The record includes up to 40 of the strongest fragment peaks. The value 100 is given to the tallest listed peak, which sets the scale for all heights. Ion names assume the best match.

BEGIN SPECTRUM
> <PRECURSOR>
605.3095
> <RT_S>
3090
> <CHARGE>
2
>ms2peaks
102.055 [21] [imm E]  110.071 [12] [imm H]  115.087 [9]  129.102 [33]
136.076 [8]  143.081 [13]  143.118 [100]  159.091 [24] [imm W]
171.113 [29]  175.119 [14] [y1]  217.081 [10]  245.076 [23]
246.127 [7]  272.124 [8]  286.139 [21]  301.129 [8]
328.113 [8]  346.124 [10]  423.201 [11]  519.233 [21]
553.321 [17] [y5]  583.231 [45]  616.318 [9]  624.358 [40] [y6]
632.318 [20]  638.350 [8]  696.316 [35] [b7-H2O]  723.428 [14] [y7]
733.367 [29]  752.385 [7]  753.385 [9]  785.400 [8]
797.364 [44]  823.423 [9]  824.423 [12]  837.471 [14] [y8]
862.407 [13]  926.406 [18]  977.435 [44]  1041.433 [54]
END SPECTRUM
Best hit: GEWNVAGIAHR (confident, 99%)
Modifications: none
Formula: C53H80N18O15
Share of listed intensity explained: 23%
Backbone bonds with an ion: 5 of 10
Precursor neutral mass: 1208.604 Da
Residues whose order the peaks leave open: G1-W3, G7-H10

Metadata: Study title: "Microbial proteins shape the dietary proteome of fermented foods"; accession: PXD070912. Recorded for this sample: material: tempeh; extract: SDS lysate, S-Trap tryptic peptides. Proteolysis: trypsin. Instrument: Orbitrap Exploris 480 (fragmentation by HCD).